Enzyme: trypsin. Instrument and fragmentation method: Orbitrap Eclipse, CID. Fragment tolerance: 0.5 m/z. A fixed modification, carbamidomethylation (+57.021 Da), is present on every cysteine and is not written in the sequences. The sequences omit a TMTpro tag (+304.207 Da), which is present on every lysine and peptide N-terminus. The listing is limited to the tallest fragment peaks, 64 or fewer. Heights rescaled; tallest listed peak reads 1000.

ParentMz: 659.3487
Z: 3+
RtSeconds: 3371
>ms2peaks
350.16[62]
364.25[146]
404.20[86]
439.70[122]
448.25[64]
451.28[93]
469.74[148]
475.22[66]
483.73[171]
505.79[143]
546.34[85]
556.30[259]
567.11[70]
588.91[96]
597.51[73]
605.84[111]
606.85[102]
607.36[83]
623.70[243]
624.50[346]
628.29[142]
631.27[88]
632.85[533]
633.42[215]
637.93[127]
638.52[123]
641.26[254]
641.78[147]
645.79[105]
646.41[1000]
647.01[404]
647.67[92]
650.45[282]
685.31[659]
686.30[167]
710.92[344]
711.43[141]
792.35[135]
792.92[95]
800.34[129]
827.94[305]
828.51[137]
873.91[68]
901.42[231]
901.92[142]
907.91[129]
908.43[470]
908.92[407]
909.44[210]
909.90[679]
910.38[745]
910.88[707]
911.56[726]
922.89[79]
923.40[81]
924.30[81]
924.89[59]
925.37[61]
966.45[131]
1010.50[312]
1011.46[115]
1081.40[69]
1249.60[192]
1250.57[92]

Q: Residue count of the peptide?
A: Residue count: 14.

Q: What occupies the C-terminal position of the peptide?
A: Arginine, R.

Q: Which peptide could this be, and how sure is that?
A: HREPAAPIDEYAFR (firm)

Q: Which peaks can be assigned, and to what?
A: 556.30 is y4 | 685.31 is y5 | 800.34 is y6 | 1010.50 is y8 | 505.79 is y8(2+) | 1081.40 is y9 | 1249.60 is y11 | 364.25 is b3(2+) | 966.45 is b6 | 483.73 is b6(2+) | 588.91 is b8(2+) | 646.41 is b9(2+) | 710.92 is b10(2+) | 792.35 is b11(2+) | 827.94 is b12(2+) | 901.42 is b13(2+) | 686.30 is y5 isotope | 1011.46 is y8 isotope | 1250.57 is y11 isotope